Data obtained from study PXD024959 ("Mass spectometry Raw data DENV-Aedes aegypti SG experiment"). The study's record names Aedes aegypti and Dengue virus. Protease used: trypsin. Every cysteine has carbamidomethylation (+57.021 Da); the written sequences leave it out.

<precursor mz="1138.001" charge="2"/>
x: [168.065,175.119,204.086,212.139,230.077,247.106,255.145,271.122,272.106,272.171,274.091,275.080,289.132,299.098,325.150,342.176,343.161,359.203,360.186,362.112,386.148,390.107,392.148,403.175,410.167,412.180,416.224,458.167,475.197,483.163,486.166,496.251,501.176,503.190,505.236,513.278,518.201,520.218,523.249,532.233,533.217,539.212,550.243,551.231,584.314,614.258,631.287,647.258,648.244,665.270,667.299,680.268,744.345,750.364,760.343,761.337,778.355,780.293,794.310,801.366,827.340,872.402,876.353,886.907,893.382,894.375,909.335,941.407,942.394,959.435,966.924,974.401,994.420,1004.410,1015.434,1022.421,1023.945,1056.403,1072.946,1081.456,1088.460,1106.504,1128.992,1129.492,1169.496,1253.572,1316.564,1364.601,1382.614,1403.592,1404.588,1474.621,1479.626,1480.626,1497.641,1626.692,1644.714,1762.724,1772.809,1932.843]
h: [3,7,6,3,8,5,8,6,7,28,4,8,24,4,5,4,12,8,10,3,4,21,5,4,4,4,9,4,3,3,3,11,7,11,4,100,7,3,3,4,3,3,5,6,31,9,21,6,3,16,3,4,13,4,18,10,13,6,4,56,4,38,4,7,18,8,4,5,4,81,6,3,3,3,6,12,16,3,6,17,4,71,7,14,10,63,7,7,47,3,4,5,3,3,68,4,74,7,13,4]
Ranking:
1) IN(+0.98)NCKFDEFFSAGCAPGSPR	very strong
Formula: C98H143N27O32S2
Explained intensity: 86%
Bonds covered: 19 of 19
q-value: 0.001
Source protein: Serotransferrin (TF, Q29443)
Residues: 494-513
Protein's organism: Bos taurus
Neutral mass: 2273.987 Da
Order not fixed by the main ion series: none
Assigned peaks: y1 at 175.119 | y2 at 272.171 | y3 at 359.203 | y4 at 416.224 | y5 at 513.278 | y6 at 584.314 | y7 at 744.345 | y8 at 801.366 | y9 at 872.402 | y10 at 959.435 | y11 at 1106.504 | y12 at 1253.572 | y13 at 1382.614 | y14 at 1497.641 | y15 at 1644.714 | y16 at 1772.809 | y16²⁺ at 886.907 | y17 at 1932.843 | y17²⁺ at 966.924 | y18²⁺ at 1023.945 | y19²⁺ at 1081.456 | b3 at 343.161 | b4 at 503.190 | b5 at 631.287 | b6 at 778.355 | b7 at 893.382 | b8 at 1022.421 | b9 at 1169.496 | b10 at 1316.564 | b11 at 1403.592 | b12 at 1474.621 | b15 at 1762.724 | y2-NH3 at 255.145 | y3-NH3 at 342.176 | y5-NH3 at 496.251 | y13-H2O at 1364.601 | y14-H2O at 1479.626 | y14-NH3 at 1480.626 | y15-H2O at 1626.692 | y18-NH3²⁺ at 1015.434 | y19-NH3²⁺ at 1072.946 | b3-H2O at 325.150 | b4-NH3 at 486.166 | b5-NH3 at 614.258 | b6-H2O at 760.343 | b7-NH3 at 876.353 | b8-H2O at 1004.410 | a4 at 475.197 | a6 at 750.364 | prec-H2O²⁺ at 1128.992 | prec-NH3²⁺ at 1129.492 | int(N(+0.98)N) at 230.077 | int(NC) at 275.080 | int(CK) at 289.132 | int(GCAP) at 386.148 | int(N(+0.98)NC) at 390.107 | int(FDE) at 392.148 | int(NCK) at 403.175 | int(N(+0.98)NCK) at 518.201 | int(FDEF) at 539.212 | int(NCKF) at 550.243 | int(CKFD) at 551.231 | b11 13C at 1404.588